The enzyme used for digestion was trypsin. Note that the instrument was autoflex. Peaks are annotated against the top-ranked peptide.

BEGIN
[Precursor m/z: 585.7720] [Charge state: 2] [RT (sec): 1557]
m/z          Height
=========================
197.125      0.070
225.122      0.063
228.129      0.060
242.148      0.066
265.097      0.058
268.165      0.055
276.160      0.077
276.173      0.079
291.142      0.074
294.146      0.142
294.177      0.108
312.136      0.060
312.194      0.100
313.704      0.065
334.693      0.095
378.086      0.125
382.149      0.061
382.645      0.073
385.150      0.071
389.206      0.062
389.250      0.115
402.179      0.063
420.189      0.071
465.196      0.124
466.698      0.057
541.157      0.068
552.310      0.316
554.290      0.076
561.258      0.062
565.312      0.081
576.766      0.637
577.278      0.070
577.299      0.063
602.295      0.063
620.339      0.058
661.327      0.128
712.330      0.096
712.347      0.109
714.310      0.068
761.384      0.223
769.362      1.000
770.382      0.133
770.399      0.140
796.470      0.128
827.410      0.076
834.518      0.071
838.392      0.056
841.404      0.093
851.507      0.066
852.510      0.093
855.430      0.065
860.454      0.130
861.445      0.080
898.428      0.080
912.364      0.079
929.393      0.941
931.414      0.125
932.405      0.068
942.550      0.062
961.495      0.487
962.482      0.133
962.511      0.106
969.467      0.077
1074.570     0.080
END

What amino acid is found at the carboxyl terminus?
Arginine (R).

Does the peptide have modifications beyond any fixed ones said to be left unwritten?
Yep: carbamidomethylation on C3 and carbamidomethylation on C5.

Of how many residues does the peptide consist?
Residue count: 9.

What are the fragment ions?
ion	m/z
y3	389.250
y4	552.310
y5	712.347
y6	769.362
y7	929.393
y7^2+	465.196
b2	242.148
b3	402.179
y7-NH3	912.364
b2-NH3	225.122
b3-NH3	385.150
precursor-H2O^2+	576.766
internal C(cam)GC(cam)	378.086

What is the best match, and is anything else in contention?
QLC(cam)GC(cam)YLTR, 0.99

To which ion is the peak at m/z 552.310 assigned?
The peak at m/z 552.310 comes from y4, that is, the last 4 residues (YLTR), charge 1+.